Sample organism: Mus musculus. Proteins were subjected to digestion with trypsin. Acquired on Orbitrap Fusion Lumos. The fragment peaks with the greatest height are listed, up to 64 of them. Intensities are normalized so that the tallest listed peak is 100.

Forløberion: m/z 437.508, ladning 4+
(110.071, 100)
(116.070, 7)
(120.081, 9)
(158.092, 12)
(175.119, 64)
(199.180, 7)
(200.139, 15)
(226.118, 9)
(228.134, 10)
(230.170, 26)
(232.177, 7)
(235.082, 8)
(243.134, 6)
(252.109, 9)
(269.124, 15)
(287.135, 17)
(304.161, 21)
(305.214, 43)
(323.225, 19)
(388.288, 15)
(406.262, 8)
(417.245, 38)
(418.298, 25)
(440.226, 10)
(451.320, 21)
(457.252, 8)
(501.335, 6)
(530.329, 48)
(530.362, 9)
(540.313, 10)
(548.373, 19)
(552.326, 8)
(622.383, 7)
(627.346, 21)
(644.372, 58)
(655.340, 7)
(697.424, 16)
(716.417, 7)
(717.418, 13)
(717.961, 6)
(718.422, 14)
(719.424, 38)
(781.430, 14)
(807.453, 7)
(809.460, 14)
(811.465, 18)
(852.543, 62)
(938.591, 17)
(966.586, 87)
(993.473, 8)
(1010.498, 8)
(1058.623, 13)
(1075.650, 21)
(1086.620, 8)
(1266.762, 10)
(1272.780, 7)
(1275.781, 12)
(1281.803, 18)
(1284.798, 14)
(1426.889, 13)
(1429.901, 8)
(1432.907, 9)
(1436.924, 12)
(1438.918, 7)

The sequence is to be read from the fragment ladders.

The 4+ precursor at m/z 437.508 corresponds to a neutral mass of 1746.003 Da.

y series | from C-terminus | start H2O + H+ (19.018):
y1 175.119: +156.101 = R
y2 304.161: +129.042 = E
y3 417.245: +113.084 = L/I
y4 530.329: +113.084 = L/I
y5 644.372: +114.043 = N
y6 781.430: +137.058 = H
y8 1010.498: +229.068 = a gap that fits D + N (order open)
What is left from the last y ion to MH+: 736.51 = K(+304.21) with the terminal +304.21

b ladder, starting at 1.007 for a proton, read from the N-terminus:
b2 852.543: +851.536 = a gap that fits D + K(+304.21), after taking off the terminal +304.21 (order open)
b3 966.586: +114.043 = N

From b 852.543, y 1010.498 and the neutral mass: 115.02 = D

The matching peptide is (tmtpro)-K(tmtpro)DNHNLIER; 1746.003 Da is its calculated mass. These steps cannot tell L from I.

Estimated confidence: firm
Interpreted peaks: 110.071 -> immonium H | 966.586 -> b3 | 175.119 -> y1 | 852.543 -> b2 | 644.372 -> y5 | 530.329 -> y4 | 305.214 -> intact tag | 417.245 -> y3 | 627.346 -> y5-NH3 | 304.161 -> y2 | 938.591 -> a3 | 287.135 -> y2-NH3 | 200.139 -> internal NL-CO | 781.430 -> y6 | 158.092 -> y1-NH3 | 228.134 -> internal NL | 252.109 -> internal NH | 1086.620 -> b4-NH3 | 1010.498 -> y8 | 993.473 -> y8-NH3 | 552.326 -> b4 2+ | 243.134 -> internal IE